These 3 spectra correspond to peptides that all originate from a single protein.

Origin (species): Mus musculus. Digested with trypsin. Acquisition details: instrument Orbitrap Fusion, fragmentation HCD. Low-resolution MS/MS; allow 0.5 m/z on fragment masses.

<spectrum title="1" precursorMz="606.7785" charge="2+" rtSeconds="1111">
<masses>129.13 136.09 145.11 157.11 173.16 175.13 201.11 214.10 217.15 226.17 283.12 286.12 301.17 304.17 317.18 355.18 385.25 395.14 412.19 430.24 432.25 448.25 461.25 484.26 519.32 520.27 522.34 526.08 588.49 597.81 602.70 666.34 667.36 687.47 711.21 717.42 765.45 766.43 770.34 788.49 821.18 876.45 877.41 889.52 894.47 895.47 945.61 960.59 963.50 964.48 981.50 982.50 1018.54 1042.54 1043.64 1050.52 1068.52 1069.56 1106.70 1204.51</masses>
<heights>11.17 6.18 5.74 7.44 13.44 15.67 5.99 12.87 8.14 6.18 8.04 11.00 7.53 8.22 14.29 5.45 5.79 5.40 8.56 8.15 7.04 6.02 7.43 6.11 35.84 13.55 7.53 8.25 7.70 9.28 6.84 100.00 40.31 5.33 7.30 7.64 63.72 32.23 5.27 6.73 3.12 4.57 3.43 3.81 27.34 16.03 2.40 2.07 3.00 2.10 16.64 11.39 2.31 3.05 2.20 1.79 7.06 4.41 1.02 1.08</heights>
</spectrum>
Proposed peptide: GSSSEVFSDAAR, 0.99
Ions assigned: 175.13 [y1] | 317.18 [y3] | 432.25 [y4] | 519.32 [y5] | 666.34 [y6] | 765.45 [y7] | 894.47 [y8] | 981.50 [y9] | 1068.52 [y10] | 145.11 [b2] | 448.25 [b5] | 157.11 [y1-H2O] | 876.45 [y8-H2O] | 963.50 [y9-H2O] | 1050.52 [y10-H2O] | 214.10 [b3-H2O] | 301.17 [b4-H2O] | 430.24 [b5-H2O] | 597.81 [precursor-H2O 2+] | 520.27 [y5 isotope] | 667.36 [y6 isotope] | 766.43 [y7 isotope] | 895.47 [y8 isotope] | 982.50 [y9 isotope] | 1069.56 [y10 isotope]

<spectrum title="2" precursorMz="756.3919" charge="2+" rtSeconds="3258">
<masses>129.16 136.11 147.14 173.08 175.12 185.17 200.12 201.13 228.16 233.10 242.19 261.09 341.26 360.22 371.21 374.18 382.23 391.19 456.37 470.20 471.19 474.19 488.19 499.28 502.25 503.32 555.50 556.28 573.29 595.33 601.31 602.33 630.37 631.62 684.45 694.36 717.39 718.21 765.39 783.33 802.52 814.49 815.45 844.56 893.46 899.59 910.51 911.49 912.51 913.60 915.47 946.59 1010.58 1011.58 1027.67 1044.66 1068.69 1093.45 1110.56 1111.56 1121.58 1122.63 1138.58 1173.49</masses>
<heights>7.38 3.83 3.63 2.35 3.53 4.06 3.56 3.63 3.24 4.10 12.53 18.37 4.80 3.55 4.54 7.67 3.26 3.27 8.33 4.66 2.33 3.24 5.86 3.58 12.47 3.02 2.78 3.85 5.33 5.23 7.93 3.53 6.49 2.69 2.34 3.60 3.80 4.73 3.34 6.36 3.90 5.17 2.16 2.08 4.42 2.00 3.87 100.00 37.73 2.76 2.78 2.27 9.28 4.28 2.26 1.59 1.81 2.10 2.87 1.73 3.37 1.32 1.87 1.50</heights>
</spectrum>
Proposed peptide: MEIQVPPSPTDVAK, 0.99
Ions assigned: 147.14 [y1] | 630.37 [y6] | 717.39 [y7] | 814.49 [y8] | 911.49 [y9] | 456.37 [y9 2+] | 1010.58 [y10] | 1138.58 [y11] | 261.09 [b2] | 374.18 [b3] | 502.25 [b4] | 601.31 [b5] | 129.16 [y1-H2O] | 200.12 [y2-H2O] | 201.13 [y2-NH3] | 893.46 [y9-H2O] | 1121.58 [y11-NH3] | 233.10 [a2] | 474.19 [a4] | 573.29 [a5] | 503.32 [b4 isotope] | 602.33 [b5 isotope] | 815.45 [y8 isotope] | 912.51 [y9 isotope] | 1011.58 [y10 isotope] | 1122.63 [y11-NH3 isotope]

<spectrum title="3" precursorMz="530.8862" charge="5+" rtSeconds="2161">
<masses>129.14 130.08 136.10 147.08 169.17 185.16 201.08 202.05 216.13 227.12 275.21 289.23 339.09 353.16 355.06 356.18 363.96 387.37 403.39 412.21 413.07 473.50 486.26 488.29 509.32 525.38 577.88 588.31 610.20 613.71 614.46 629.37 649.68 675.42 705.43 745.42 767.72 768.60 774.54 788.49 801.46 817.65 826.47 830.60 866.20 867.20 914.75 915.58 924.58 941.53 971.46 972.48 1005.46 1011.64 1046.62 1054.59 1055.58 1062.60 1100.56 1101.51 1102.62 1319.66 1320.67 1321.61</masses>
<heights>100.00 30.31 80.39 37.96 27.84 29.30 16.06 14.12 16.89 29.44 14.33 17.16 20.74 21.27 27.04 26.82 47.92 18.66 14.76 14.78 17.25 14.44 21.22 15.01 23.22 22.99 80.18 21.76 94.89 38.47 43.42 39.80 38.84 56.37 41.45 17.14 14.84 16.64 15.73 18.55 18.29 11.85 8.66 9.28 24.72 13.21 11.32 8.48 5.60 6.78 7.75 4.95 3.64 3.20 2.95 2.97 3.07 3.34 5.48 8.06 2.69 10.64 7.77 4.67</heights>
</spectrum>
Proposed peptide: SNSLKVPPPPVSKPSFSQHSLASMK, 0.99
Ions assigned: 147.08 [y1] | 275.21 [y5 2+] | 387.37 [y7 2+] | 1319.66 [y12] | 767.72 [y14 2+] | 817.65 [y15 2+] | 866.20 [y16 2+] | 577.88 [y16 3+] | 914.75 [y17 2+] | 610.20 [y17 3+] | 1011.64 [y19 2+] | 788.49 [y22 3+] | 289.23 [b3] | 629.37 [b6] | 363.96 [b7 2+] | 412.21 [b8 2+] | 509.32 [b10 2+] | 129.14 [y1-H2O] | 971.46 [y9-NH3] | 185.16 [b2-NH3] | 972.48 [y9-NH3 isotope] | 1320.67 [y12 isotope]

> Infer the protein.
Rho GTPase-activating protein 21 (Arhgap21, Q6DFV3).